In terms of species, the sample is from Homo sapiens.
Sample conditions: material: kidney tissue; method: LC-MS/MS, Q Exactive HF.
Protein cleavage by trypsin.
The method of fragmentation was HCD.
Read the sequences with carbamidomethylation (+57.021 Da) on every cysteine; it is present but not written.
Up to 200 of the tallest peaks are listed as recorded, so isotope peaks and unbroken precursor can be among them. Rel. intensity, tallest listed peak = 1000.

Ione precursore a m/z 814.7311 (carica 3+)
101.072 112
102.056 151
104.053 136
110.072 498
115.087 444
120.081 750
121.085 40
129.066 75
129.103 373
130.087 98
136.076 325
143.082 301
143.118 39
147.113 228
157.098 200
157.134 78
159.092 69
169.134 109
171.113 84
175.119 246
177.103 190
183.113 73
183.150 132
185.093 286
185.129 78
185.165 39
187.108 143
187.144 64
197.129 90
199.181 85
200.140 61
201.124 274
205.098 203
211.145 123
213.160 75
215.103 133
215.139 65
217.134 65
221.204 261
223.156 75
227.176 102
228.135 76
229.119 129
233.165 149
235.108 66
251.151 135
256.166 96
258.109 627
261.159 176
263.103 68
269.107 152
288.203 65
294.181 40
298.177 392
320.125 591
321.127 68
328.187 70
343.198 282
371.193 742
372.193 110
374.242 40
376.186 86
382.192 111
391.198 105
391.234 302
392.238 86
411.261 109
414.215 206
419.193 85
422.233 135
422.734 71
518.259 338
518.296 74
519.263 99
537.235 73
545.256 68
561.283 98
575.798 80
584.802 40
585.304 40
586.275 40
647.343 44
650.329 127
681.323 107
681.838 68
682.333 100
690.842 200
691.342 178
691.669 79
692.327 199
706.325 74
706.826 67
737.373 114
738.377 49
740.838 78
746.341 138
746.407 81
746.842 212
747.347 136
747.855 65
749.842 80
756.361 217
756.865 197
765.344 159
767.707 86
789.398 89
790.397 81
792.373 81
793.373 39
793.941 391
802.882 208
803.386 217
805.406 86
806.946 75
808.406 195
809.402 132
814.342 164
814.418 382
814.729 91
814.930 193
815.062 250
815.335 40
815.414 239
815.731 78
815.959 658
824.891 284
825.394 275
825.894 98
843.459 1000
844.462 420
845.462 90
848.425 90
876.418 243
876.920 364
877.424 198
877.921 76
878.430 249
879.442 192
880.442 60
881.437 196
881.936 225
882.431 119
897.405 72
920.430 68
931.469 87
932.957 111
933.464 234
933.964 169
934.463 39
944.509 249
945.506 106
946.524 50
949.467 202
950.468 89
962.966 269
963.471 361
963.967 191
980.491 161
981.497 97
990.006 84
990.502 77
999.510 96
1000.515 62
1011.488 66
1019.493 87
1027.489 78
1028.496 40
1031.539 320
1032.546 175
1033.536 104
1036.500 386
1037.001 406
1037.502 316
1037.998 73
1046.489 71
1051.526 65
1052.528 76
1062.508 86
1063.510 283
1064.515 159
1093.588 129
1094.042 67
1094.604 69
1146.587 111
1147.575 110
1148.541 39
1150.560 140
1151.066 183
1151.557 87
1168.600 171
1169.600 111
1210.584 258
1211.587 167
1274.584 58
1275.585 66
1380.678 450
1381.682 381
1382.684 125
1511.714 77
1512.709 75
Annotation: y1 at 175.119 | y2 at 288.203 | y4 at 518.296 | y5 at 647.343 | y6 at 746.407 | y7 at 843.459 | y7 2+ at 422.233 | y8 at 944.509 | y9 at 1031.539 | y10 at 1168.600 | y10 2+ at 584.802 | y12 at 1380.678 | y12 2+ at 690.842 | y13 at 1511.714 | y13 2+ at 756.361 | y14 2+ at 824.891 | y15 2+ at 881.437 | y17 2+ at 1036.500 | y19 2+ at 1150.560 | b1 at 143.082 | b2 at 258.109 | b3 at 371.193 | b4 at 518.259 | b5 at 681.323 | b7 at 931.469 | b8 at 1062.508 | b10 at 1274.584 | b11 2+ at 706.325 | b12 2+ at 749.842 | y10-H2O 2+ at 575.798 | y12-H2O 2+ at 681.838 | b12-H2O 2+ at 740.838 | a1 at 115.087 | a3 at 343.198 | parent 3+ at 814.729 | PV-CO internal at 169.134 | TL-CO internal at 187.144 | PV internal at 197.129 | DL-CO internal at 201.124 | TL internal at 215.139 | LH-CO internal at 223.156 | DL internal at 229.119 | LF-CO internal at 233.165 | LH internal at 251.151 | LF internal at 261.159 | HM internal at 269.107 | TPV internal at 298.177 | DLF internal at 376.186 | LHM internal at 382.192 | YLH internal at 414.215 | YLHM internal at 545.256 | FYLH internal at 561.283 | Imm-E at 102.056 | Imm-M at 104.053 | Imm-H at 110.072 | Imm-F at 120.081 | Imm-Y at 136.076 | Imm-F isotope at 121.085 | b3 isotope at 372.193 | y7 2+ isotope at 422.734 | b4 isotope at 519.263 | y10 2+ isotope at 585.304 | y12 2+ isotope at 691.342 | b11 2+ isotope at 706.826 | y13 2+ isotope at 756.865 | parent 3+ isotope at 815.062 | y14 2+ isotope at 825.394 | y14 2+ 2nd isotope at 825.894 | y7 isotope at 844.462 | y7 2nd isotope at 845.462 | y15 2+ isotope at 881.936 | y15 2+ 2nd isotope at 882.431 | y8 isotope at 945.506 | y9 isotope at 1032.546 | y17 2+ isotope at 1037.001 | y17 2+ 2nd isotope at 1037.502 | y17 2+ 3rd isotope at 1037.998 | y19 2+ isotope at 1151.066 | y10 isotope at 1169.600 | b10 isotope at 1275.585 | y12 isotope at 1381.682 | y12 2nd isotope at 1382.684 | y13 isotope at 1512.709
Plausible peptides:
1. [Carbamyl]-VDLFYLHMPDHSTPVEETLR (prob. 0.99)
Monoisotopic mass: 2441.1685 Da | Cleavages seen: 17 of 19 | Protein: Aldo-keto reductase family 7 member A3 (AKR7A3, O95154) | Location: 107-126